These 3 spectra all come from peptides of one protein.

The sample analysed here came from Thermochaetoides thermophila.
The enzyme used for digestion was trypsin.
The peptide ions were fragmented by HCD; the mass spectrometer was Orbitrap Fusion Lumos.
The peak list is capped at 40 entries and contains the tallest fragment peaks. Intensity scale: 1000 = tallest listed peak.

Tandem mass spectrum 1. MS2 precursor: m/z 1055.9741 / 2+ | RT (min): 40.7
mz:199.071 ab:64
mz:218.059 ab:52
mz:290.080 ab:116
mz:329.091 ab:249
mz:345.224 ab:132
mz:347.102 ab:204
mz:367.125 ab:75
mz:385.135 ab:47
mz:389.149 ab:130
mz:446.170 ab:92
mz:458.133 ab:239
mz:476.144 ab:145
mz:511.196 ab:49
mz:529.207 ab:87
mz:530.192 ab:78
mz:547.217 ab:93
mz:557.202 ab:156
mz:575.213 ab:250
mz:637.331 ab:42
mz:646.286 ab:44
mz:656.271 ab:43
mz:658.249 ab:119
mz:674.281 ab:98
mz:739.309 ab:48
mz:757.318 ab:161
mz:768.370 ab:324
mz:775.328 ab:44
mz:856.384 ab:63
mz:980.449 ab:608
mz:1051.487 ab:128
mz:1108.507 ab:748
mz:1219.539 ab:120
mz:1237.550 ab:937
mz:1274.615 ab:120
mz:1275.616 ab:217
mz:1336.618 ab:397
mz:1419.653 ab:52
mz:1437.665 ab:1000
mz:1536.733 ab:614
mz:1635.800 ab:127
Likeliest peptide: EGC[Carbamidomethyl]EVVTVEGAPDMYEGLR (prob. 99%)
Peak assignments:
- internal-GC[Carbamidomethyl], 218.059
- internal-C[Carbamidomethyl]E, 290.080
- b3-18, 329.091
- y3, 345.224
- b3, 347.102
- internal-C[Carbamidomethyl]EV, 389.149
- internal-GC[Carbamidomethyl]EV, 446.170
- b4-18, 458.133
- b4, 476.144
- a5, 547.217
- b5-18, 557.202
- b5, 575.213
- y5, 637.331
- a6, 646.286
- b6-18, 656.271
- b6, 674.281
- b7-18, 757.318
- y6, 768.370
- b7, 775.328
- b8-18, 856.384
- y8, 980.449
- y9, 1051.487
- y10, 1108.507
- y11-18, 1219.539
- y11, 1237.550
- y12, 1336.618
- y13-18, 1419.653
- y13, 1437.665
- y14, 1536.733
- y15, 1635.800

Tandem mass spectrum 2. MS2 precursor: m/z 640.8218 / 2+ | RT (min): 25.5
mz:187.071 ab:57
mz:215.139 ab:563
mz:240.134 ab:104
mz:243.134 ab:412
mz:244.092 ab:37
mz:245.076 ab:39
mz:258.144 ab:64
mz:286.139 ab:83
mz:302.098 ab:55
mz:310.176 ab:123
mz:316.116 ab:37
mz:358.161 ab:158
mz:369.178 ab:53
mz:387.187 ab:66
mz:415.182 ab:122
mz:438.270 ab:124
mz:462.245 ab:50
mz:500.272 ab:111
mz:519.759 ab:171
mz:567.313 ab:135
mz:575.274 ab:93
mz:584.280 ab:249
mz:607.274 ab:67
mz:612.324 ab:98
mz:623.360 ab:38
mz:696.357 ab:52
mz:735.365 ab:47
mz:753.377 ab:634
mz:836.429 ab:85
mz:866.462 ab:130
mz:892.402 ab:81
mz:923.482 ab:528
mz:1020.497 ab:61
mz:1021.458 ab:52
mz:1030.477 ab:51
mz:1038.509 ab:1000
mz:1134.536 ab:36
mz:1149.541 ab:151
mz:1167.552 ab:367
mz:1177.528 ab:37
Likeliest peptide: IEDGLGEEKYK (prob. 99%)
Peak assignments:
- internal-GE, 187.071
- a2, 215.139
- internal-EK-18, 240.134
- b2, 243.134
- internal-ED, 245.076
- internal-EK, 258.144
- internal-DGL, 286.139
- internal-EDG, 302.098
- y2, 310.176
- internal-GEE, 316.116
- b3, 358.161
- a4, 387.187
- b4, 415.182
- y3, 438.270
- y8^2, 462.245
- y9^2, 519.759
- y4, 567.313
- y10-18^2, 575.274
- y10^2, 584.280
- y5, 696.357
- y6-18, 735.365
- y6, 753.377
- y7, 866.462
- y8, 923.482
- y9-18, 1020.497
- y9, 1038.509
- b10, 1134.536
- y10-18, 1149.541
- y10, 1167.552

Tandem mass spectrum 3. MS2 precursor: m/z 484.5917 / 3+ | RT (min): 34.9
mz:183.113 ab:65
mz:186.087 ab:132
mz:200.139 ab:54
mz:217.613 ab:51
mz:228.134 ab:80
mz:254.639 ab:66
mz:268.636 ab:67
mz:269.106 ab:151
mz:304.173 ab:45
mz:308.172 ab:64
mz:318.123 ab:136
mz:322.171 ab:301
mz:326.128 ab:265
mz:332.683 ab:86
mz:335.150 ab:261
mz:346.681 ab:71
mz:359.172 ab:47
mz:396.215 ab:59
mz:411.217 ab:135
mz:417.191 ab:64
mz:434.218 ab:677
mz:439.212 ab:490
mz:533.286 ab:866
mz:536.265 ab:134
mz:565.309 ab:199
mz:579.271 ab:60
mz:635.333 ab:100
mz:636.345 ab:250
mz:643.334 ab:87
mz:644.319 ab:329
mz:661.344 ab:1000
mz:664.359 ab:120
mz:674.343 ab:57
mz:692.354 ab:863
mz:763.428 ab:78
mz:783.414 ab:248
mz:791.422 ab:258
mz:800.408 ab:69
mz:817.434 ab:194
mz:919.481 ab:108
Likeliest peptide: MHGLPVGVQVVC[Carbamidomethyl]R (prob. 99%)
Peak assignments:
- internal-VQ-28, 200.139
- y3^2, 217.613
- internal-VQ, 228.134
- b5^2, 268.636
- b2, 269.106
- internal-HGL, 308.172
- y2-17, 318.123
- b3, 326.128
- y2, 335.150
- b7^2, 346.681
- internal-VVC[Carbamidomethyl], 359.172
- b8^2, 396.215
- a4, 411.217
- y3-17, 417.191
- y3, 434.218
- b4, 439.212
- y4, 533.286
- b5, 536.265
- b6, 635.333
- y5-17, 644.319
- y5, 661.344
- a7, 664.359
- b7-18, 674.343
- b7, 692.354
- a8, 763.428
- b8, 791.422
- y7-17, 800.408
- y7, 817.434
- b9, 919.481

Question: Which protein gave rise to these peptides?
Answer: amidase (CTHT_0059210, G0SD75, Chaetomium thermophilum).

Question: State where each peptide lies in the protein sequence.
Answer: EGCEVVTVEGAPDMYEGLR (337-355), MHGLPVGVQVVCR (517-529), IEDGLGEEKYK (543-553).

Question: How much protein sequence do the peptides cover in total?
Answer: Covered residues: 43/561 (8%).